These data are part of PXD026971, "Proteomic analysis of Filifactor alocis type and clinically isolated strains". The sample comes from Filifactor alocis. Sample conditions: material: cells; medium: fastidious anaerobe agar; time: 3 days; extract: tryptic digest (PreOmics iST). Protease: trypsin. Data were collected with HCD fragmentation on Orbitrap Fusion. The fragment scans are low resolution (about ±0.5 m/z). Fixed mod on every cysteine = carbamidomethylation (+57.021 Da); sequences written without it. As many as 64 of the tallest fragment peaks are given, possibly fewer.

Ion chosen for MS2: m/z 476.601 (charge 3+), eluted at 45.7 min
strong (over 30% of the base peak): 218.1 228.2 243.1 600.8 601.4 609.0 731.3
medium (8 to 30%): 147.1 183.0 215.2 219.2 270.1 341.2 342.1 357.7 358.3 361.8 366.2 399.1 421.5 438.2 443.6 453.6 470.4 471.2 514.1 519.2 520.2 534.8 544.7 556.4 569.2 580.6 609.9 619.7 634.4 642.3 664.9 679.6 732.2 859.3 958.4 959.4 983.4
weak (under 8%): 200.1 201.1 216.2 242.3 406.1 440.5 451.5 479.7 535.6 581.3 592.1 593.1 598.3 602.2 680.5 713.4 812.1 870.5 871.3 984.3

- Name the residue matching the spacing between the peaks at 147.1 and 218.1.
  It works out to 71.0, which fits alanine (A) (residue mass 71.0).

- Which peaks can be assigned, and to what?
  147.1 is y1 +K, 218.1 is y2 +A, 519.2 is y4 +WD, 634.4 is y5 +D, 731.3 is y6 +P, 366.2 is y6²⁺, 859.3 is y7 +K, 958.4 is y8 +V, 479.7 is y8²⁺, 544.7 is y9²⁺ +E, 600.8 is y10²⁺ +L, 664.9 is y11²⁺ +K, 443.6 is y11³⁺, 228.2 is b2 +VK, 341.2 is b3 +L, 569.2 is b5 +EV, 520.2 is y4 isotope, 732.2 is y6 isotope, 959.4 is y8 isotope

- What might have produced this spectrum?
  VKLEVKPDWDAK
Estimated confidence: 99%

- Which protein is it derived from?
  Copper amine oxidase domain protein (HMPREF0389_01225, D6GSY8), residues 381 to 392.

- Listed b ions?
  b2, b3 and b5.